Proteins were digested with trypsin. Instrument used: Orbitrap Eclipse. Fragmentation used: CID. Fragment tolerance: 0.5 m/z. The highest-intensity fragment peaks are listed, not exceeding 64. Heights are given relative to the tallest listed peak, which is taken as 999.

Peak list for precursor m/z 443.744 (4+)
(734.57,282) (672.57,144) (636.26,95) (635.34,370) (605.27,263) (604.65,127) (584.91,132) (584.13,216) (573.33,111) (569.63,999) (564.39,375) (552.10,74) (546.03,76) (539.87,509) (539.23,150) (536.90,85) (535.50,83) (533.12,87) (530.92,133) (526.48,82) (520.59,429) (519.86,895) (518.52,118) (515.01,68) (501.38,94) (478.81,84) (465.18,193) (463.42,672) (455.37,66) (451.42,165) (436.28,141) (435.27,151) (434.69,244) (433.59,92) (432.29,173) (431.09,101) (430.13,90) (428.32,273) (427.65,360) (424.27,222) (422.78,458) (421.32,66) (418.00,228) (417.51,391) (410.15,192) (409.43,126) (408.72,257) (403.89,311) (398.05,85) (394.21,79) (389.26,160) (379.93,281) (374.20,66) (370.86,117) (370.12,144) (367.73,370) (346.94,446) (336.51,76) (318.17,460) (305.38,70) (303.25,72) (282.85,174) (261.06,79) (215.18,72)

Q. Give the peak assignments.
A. 569.63 (y10++), 519.86 (y9++), 463.42 (y8++), 346.94 (y9+++), 564.39 (b2), 635.34 (b3), 427.65 (y7++), 403.89 (y11+++), 734.57 (b4), 465.18 (b1), 636.26 (b3 iso1)

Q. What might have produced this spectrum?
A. (tmtpro)-C(cam)VAVIADSRPHSR
Reliability: high, 99%